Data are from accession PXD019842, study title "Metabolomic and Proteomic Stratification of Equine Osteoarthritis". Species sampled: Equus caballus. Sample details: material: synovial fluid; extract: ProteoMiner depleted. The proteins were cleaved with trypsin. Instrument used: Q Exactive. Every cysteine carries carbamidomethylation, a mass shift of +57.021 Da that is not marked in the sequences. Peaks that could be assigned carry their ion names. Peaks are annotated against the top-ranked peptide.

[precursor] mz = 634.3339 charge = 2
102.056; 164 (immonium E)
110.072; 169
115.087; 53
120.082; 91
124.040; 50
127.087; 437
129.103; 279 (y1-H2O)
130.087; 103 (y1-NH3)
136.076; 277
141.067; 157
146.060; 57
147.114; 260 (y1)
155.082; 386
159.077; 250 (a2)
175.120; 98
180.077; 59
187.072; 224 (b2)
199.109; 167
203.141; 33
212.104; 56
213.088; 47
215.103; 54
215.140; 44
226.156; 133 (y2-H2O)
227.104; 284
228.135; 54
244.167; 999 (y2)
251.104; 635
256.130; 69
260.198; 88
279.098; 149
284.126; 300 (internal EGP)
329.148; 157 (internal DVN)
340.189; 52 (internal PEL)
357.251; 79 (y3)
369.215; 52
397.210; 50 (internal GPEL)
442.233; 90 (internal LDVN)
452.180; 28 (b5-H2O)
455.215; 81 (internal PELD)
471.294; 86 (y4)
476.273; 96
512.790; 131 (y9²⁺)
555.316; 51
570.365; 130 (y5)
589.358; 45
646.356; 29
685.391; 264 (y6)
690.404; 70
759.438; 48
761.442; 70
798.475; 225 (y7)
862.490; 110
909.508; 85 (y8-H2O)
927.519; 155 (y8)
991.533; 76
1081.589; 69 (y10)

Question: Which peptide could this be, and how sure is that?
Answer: GEGPELDVNLPK - 0.99
Probable second peptide in the scan: DYETATLSEIK, 2+, precursor 635.32. Ions: 260.198 is y2, 279.098 is b2, 476.273 is y4, 589.358 is y5, 690.404 is y6, 761.442 is y7, 862.490 is y8, 991.533 is y9